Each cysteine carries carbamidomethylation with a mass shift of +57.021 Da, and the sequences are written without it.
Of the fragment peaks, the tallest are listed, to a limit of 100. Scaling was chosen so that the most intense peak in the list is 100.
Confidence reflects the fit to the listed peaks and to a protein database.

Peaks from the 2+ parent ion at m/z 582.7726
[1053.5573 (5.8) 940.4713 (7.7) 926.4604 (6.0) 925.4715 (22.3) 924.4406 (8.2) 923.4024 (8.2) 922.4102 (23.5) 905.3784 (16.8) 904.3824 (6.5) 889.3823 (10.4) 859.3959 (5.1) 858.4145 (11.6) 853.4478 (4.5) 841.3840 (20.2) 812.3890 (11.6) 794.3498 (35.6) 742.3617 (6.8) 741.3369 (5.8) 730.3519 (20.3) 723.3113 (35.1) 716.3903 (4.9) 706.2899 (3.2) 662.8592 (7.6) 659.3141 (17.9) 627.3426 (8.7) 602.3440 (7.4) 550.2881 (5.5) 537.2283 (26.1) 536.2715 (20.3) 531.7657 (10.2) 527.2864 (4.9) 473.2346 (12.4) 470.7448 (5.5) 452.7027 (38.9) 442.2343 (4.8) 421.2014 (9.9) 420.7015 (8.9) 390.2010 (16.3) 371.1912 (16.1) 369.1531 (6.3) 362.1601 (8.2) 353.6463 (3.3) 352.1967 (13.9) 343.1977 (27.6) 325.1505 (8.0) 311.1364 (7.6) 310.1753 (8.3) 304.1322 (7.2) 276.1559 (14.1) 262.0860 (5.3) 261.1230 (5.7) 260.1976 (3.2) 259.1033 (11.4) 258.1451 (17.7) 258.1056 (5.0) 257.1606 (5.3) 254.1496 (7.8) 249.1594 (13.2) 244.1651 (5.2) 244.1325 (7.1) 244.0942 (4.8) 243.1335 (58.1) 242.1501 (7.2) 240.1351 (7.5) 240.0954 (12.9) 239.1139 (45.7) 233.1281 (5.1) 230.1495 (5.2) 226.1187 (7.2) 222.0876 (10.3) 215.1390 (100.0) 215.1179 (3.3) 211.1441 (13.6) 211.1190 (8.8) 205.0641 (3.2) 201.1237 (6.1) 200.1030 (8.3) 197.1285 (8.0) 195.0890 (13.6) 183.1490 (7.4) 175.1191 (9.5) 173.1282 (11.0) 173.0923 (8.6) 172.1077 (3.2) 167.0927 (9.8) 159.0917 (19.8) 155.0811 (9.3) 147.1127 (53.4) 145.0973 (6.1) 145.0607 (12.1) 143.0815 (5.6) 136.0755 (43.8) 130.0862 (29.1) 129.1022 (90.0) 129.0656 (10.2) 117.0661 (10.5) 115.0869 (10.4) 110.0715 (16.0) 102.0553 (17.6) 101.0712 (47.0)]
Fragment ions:
- 147.11: y1+
- 276.16: y2+
- 390.20: y3+
- 537.23: y4+
- 723.31: y5+
- 362.16: y5++
- 794.35: y6+
- 922.41: y7+
- 243.13: b2+
- 371.19: b3+
- 442.23: b4+
- 889.38: b7+
- 129.10: y1-H2O+
- 130.09: y1-NH3+
- 258.15: y2-H2O+
- 473.23: y4-CH4SO+
- 659.31: y5-CH4SO+
- 706.29: y5-NH3+
- 353.65: y5-NH3++
- 730.35: y6-CH4SO+
- 858.41: y7-CH4SO+
- 905.38: y7-NH3+
- 452.70: y7-H2O++
- 215.14: a2+
- 343.20: a3+
- 101.07: Imm-Q
- 102.06: Imm-E
- 159.09: Imm-W
Top candidate: LEQAWM[+15.9949]NEK (very high, 99%)
Theoretical neutral mass: 1163.5281 Da | Explained intensity: 53% | Source protein: DNA replication complex GINS protein SLD5 (GINS4, Q9BRT9) | Location: 30-38 | Species: Homo sapiens | Observed mass: 1163.531 Da

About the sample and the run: Source species: Homo sapiens. Recorded for this sample: strain: primary erythroid progenitor (CFU-E) cells; material: whole cell lysate; clinical group: healthy donor; treatment: unstimulated, growth factor deprived; method: label-free LC-MS/MS, Q Exactive. Protein cleavage by trypsin. Tandem mass spectra were obtained by HCD.